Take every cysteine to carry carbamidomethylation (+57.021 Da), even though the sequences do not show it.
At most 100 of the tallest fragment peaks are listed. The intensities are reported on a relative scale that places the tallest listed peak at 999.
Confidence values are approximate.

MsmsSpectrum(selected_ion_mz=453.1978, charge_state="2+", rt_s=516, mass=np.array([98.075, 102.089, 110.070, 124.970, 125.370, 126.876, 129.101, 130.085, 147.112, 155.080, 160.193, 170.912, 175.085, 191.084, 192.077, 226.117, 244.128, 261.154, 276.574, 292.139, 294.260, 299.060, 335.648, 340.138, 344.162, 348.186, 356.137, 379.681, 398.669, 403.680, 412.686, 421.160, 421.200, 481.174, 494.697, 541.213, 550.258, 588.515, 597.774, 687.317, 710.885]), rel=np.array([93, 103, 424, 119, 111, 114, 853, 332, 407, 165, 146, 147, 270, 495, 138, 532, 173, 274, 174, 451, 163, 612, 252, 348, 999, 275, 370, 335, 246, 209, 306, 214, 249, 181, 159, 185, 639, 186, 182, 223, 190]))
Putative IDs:
- M[Oxidation]AHW[Oxidation]SNK (prob. 90%)
Elemental formula: C38H56N12O12S
Monoisotopic mass: 904.3861 Da
Precursor mass error: -5.6 ppm
Cleavages seen: 6 of 6
Neutral mass: 904.381 Da
Order not fixed by the main ion series: none
Interpreted peaks: 110.070 (immonium H) | 129.101 (y1-H2O+) | 130.085 (y1-NH3+) | 147.112 (y1+) | 155.080 (b2-CH4SO+) | 191.084 (a2+) | 244.128 (y2-NH3+) | 261.154 (y2+) | 292.139 (b3-CH4SO+) | 335.648 (y5-NH3++) | 340.138 (internal HW[Oxidation]) | 344.162 (y5++) | 348.186 (y3+) | 356.137 (b3+) | 379.681 (y6++) | 421.200 (precursor-CH4SO++) | 541.213 (internal HW[Oxidation]SN) | 550.258 (y4+) | 687.317 (y5+)

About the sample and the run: This sample is of Mus musculus origin. The sample: material: neutrophils; treatment: fMLP; bait GST-Rac1-G15A; extract: GST-Rac1-G15A pull-down, high-pH reversed-phase fractions. Proteins were subjected to digestion with trypsin. Run on Orbitrap Fusion Lumos, fragmented with HCD.